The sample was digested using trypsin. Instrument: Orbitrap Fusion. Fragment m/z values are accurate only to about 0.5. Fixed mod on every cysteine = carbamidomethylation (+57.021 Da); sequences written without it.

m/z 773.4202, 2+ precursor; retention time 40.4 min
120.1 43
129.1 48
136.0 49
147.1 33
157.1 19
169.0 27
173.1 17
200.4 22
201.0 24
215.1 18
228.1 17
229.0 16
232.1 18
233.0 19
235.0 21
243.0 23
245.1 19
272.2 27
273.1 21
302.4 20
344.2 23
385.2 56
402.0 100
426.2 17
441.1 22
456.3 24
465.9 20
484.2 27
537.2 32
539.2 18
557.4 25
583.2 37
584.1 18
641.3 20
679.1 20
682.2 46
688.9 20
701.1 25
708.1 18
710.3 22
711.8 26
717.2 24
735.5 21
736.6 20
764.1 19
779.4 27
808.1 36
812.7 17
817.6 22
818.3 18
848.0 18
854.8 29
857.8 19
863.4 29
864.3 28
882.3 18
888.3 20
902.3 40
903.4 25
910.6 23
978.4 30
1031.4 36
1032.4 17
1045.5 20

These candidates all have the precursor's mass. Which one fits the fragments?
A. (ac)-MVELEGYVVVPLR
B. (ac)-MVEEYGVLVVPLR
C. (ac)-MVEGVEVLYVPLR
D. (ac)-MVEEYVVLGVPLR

Best fit: A
The matched b and y ions number 10 for A, 5 for B, 4 for C and 4 for D.

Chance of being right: 99%
Ion assignments:
136.0 → imm(Y)
157.1 → y1-H2O
245.1 → a2
385.2 → y3
402.0 → b3
484.2 → y4
583.2 → y5
584.1 → y5 iso1
682.2 → y6
701.1 → b6
764.1 → prec-H2O^2+
902.3 → y8
903.4 → y8 iso1
1031.4 → y9
1032.4 → y9 iso1